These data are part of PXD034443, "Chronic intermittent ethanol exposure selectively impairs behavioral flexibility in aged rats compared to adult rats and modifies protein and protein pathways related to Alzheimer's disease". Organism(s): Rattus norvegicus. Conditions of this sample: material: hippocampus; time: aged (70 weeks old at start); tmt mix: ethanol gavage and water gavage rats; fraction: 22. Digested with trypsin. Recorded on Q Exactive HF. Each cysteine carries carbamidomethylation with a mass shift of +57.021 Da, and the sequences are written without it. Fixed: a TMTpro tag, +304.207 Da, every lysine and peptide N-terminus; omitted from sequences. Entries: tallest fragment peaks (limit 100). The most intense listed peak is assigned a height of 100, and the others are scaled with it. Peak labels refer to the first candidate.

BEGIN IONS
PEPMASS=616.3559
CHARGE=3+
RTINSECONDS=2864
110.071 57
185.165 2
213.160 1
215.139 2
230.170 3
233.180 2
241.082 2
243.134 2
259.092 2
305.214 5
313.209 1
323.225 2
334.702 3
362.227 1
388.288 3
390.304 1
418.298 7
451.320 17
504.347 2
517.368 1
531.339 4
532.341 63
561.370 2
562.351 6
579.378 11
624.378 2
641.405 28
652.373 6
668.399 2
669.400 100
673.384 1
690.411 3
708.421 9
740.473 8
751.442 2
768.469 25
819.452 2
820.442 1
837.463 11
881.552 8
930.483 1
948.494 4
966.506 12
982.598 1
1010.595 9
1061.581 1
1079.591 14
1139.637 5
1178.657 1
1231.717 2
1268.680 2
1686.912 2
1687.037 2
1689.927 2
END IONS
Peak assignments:
y(1)	451.320
y(2)	579.378
y(3)	708.421
y(4)	837.463
y(5)	966.506
y(6)	1079.591
y(7)	1178.657
b(1)	418.298
b(2)	532.341
b(3)	669.400
b(4)	768.469
b(5)	881.552
b(6)	1010.595
b(7)	1139.637
b(8)	1268.680
y(2)-H2O	561.370
y(2)-NH3	562.351
y(3)-H2O	690.411
y(4)-H2O	819.452
y(4)-NH3	820.442
y(5)-H2O	948.494
y(6)-H2O	1061.581
b(3)-NH3	652.373
b(4)-NH3	751.442
a(1)	390.304
a(2)	504.347
a(3)	641.405
a(4)	740.473
a(6)	982.598
internal-VL-CO	185.165
internal-VL	213.160
internal-LE-CO	215.139
internal-EE-H2O	241.082
internal-LE	243.134
internal-EE	259.092
immonium H	110.071
whole tag	305.214
Putative peptide: LNHVLEEEQK
Chance of being right: 99%
PTMs: only the fixed ones
Mass error: +0.7 ppm
Bonds covered: 9 of 9
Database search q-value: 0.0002
Protein: Ubiquinone biosynthesis protein COQ9, mitochondrial (Coq9, Q68FT1)
Protein positions: 151-160
Order not fixed by the main ion series: none